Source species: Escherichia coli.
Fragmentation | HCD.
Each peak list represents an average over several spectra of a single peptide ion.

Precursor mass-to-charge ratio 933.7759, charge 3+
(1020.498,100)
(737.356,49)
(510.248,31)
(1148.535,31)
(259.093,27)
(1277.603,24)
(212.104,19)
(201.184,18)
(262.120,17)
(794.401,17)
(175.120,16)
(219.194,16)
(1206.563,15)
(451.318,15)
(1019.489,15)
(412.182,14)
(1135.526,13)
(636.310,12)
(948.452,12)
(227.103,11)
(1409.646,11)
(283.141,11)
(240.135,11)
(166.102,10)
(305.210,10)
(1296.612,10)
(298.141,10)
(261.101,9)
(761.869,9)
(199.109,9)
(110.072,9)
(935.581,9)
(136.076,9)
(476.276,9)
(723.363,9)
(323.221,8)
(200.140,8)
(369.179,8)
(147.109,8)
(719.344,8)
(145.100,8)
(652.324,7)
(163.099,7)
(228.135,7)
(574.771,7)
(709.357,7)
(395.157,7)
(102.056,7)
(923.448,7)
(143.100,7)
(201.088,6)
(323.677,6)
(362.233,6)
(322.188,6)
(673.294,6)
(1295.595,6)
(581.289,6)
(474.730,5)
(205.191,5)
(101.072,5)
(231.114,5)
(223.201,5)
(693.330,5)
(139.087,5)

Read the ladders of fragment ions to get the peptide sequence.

The neutral mass of the precursor (m/z 933.7759, 3+) is 2798.306 Da.

For the y series, read from the C-terminus and start from water plus a proton (19.018):
y1 175.120: +156.102 = R
y2 322.188: +147.068 = F
y4 581.289: +259.101 = a mass that would fit C + R, or M + Q
y5 652.324: +71.035 = A
y6 723.363: +71.039 = A
y7 794.401: +71.038 = A
y8 923.448: +129.047 = E
y9 1020.498: +97.050 = P
y10 1135.526: +115.028 = D
y11 1206.563: +71.037 = A
y12 1277.603: +71.040 = A
Between the last y ion and the whole peptide (MH+): 1521.71 = a gap, not read here

The b ions, taken from the N-terminus, build up from a proton (1.007):
b1 362.233: +361.226 = G with the terminal +304.21
b2 476.276: +114.043 = N
b(n) 636.310: +160.034 = a mass that would fit C + G
b(n) 737.356: +101.046 = T
b(n) 948.452: +211.096 = a mass that would fit N + P
b(n) 1019.489: +71.037 = A
b(n) 1148.535: +129.046 = E
b(n) 1295.595: +147.060 = F
b(n) 1409.646: +114.051 = N

Across the two ladders, b 1409.646 to the complement of y 1277.603: 113.07 = L/I

So far the sequence reads (+304.21)-GN<gap 160.034>T<gap 211.096>AEFNLAADPEAAA<gap 259.101>FR, with masses in place of the unread parts. L is written for L/I.

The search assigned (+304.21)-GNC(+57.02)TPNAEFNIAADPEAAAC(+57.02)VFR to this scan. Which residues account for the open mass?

160.034: C(+57.02), 160.031 by calculation
211.096: PN, 211.096 by calculation
259.101: C(+57.02)V, 259.099 by calculation
Total: 2798.306 Da calculated, 2798.306 Da from the precursor.

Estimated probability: 99%
Peak labels: immonium E at 102.056, y1 at 175.120, int TP at 199.109, int NI-CO at 200.140, int AE at 201.088, int PN at 212.104, int PE at 227.103, int NI at 228.135, int FN at 262.120, int PNA at 283.141, int PEA at 298.141, intact tag at 305.210, y2 at 322.188, b1 at 362.233, int PEAA at 369.179, int PNAE at 412.182, b2 at 476.276, y4 at 581.289, b3 at 636.310, y5 at 652.324, int PNAEFN at 673.294, a4 at 709.357, b4-H2O at 719.344, y6 at 723.363, b4 at 737.356, y7 at 794.401, y8 at 923.448, b6 at 948.452, b7 at 1019.489, y9 at 1020.498, y10 at 1135.526, b8 at 1148.535, y11 at 1206.563, y12 at 1277.603, b9 at 1295.595, b10 at 1409.646